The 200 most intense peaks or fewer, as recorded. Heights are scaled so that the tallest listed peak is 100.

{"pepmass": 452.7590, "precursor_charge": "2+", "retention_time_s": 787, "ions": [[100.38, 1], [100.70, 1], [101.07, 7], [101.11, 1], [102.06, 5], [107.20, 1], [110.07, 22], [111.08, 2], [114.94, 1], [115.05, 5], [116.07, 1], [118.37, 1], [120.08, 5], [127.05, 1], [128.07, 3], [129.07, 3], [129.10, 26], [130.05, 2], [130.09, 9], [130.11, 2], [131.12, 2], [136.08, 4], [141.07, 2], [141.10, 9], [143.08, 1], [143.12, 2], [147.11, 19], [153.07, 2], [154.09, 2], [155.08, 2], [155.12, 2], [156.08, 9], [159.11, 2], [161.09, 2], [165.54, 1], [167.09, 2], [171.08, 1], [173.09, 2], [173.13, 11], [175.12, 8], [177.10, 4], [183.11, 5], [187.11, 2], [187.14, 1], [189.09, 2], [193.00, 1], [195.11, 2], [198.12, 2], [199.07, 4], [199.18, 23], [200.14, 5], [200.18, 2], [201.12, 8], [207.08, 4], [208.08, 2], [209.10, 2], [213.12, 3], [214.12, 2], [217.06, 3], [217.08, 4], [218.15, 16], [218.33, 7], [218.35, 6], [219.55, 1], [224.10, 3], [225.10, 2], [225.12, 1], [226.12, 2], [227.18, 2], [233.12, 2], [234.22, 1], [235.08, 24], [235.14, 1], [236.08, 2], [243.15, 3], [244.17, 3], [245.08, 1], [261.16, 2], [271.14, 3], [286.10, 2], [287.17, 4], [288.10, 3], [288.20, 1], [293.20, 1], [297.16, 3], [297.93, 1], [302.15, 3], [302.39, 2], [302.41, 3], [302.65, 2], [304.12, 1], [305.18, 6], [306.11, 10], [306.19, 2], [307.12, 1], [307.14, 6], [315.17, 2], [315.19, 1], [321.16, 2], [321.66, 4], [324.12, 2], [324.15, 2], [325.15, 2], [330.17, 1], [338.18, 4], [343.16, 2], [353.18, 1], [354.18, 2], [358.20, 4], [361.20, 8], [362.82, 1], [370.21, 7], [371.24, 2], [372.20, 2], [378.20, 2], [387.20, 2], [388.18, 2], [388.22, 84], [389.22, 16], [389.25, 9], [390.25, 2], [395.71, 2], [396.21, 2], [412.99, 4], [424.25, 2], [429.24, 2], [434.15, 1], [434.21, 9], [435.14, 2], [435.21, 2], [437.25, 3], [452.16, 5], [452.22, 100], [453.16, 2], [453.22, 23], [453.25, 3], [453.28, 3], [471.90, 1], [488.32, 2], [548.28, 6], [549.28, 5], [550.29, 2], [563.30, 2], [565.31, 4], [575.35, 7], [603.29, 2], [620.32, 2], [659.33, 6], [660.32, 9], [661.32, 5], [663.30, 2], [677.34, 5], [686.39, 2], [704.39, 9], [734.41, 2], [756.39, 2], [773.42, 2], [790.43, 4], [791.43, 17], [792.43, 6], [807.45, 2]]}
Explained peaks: 147.11 -> y(1) +K, 389.25 -> y(2) +K[GG], 488.32 -> y(3) +V, 575.35 -> y(4) +S, 704.39 -> y(5) +E, 791.43 -> y(6) +S, 201.12 -> b(2) +IS, 330.17 -> b(3) +E, 129.10 -> y(1)-18, 130.09 -> y(1)-17, 371.24 -> y(2)-18, 686.39 -> y(5)-18, 773.42 -> y(6)-18, 183.11 -> b(2)-18, 173.13 -> a(2), 101.11 -> immonium K, 102.06 -> immonium E, 130.11 -> y(1)-18 isotope, 390.25 -> y(2) isotope, 792.43 -> y(6) isotope
Peptide candidates:
  ISESVK[GG]K (secure, 99%)
Elemental formula: C38H69N11O14
Share of listed intensity explained: 17%
Bonds covered: 6 of 6
Observed mass: 903.503 Da

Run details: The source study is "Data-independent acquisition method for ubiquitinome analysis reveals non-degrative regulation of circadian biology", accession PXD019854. Species: Homo sapiens. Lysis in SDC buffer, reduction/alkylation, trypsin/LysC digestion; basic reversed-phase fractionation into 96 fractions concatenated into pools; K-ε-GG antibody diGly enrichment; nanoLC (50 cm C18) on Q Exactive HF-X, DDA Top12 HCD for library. Recorded for this sample: strain: U2OS; material: cells; treatment: MG132 (proteasome inhibitor); dose: 10 µM; time: 4 h; medium: DMEM with 10% fetal bovine serum; extract: diGly (K-ε-GG) antibody enrichment; fraction: pool P2. The digest was prepared with trypsin. Which fragmentation method? HCD.